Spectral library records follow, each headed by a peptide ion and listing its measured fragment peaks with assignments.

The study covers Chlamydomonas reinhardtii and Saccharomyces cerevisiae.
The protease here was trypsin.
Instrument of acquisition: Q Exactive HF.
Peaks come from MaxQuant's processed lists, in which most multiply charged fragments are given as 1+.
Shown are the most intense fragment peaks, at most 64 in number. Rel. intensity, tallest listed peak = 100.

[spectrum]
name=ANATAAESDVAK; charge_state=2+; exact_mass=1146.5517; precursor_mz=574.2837
 mass/charge       RA [%]   annotation
      84.045           16    Imm-E-H2O
      84.081           57    Imm-K-NH3
      85.011           12
      86.097           60
      92.017           11
     101.071           14
     102.055           16        Imm-E
     103.022           11
     103.039           42
     110.072           17
     117.055           10
     120.081           19
     122.082           12
     129.055           12
     129.102          100     y(1)-H2O
     130.066           15
     130.087           21     y(1)-NH3
     134.994           14
     136.076           36
     141.065            9
     143.118           11
     147.113           50         y(1)
     158.092           15         a(2)
     169.062           11     b(2)-NH3
     171.113           12
     173.093            9
     173.129           27
     175.119           50
     177.103           25
     178.053           14
     185.165           12
     186.088           51         b(2)
     201.124           21     y(2)-NH3
     210.025           28
     218.150           12         y(2)
     241.100           10
     243.146           62
     248.160           12
     251.151           15
     257.126           14         b(3)
     258.150           19
     269.093           18
     276.131           11
     414.215           15
     457.249           10
     482.716           11
     485.283           57
     541.277           12
     550.257           10
     551.319           23
     648.324           10         y(6)
     651.312           35
     665.399           13
     689.372           85
     715.307           17
     719.360           24         y(7)
     729.363           13
     780.352           49
     790.390           27         y(8)
     844.345           18
     891.444           19         y(9)
     948.517           16
    1021.440           12
    1028.415           16
Reliability: 99%

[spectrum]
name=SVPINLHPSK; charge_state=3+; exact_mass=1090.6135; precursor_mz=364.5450
 mass/charge       RA [%]   annotation
      76.040            5
      84.081            9    Imm-K-NH3
      85.011            6
      86.097           38      Imm-L/I
      87.045            3
      87.056            7        Imm-N
      92.017            4
     103.022            4
     103.039           10
     110.072           15        Imm-H
     111.044            5
     114.092            8
     117.055            3
     120.081            6
     122.081           10
     129.055           11
     129.102           13     y(1)-H2O
     130.086            7     y(1)-NH3
     134.993            7
     136.076            6
     137.060            4
     143.070            5
     147.066            4
     147.113           12         y(1)
     157.134           18
     159.113          100         a(2)
     165.076            4
     167.105            5
     169.085            4
     173.129            7
     175.119            7
     178.054            3
     183.149           37   int(PI-CO)
     185.129            6
     186.087            3
     187.109           15         b(2)
     194.115           12
     210.025           16
     211.144            7      int(PI)
     217.108            3
     218.149            4
     223.315            3
     228.134            7      int(IN)
     234.145            8         y(2)
     235.118            4      int(HP)
     255.124            7
     313.187            5     y(3)-H2O
     325.186           11     int(PIN)
     329.160            5
     331.198           24         y(3)
     347.182            6
     359.241            5
     431.263            3
     438.274            6    int(PINL)
     458.310            6
     478.276            3    int(INLH)
     529.342            4
     544.345           15
     547.336            3
     581.342            4         y(5)
     695.383           16         y(6)
     727.061            3
     808.469            7         y(7)
     905.520            7         y(8)
Reliability: 99%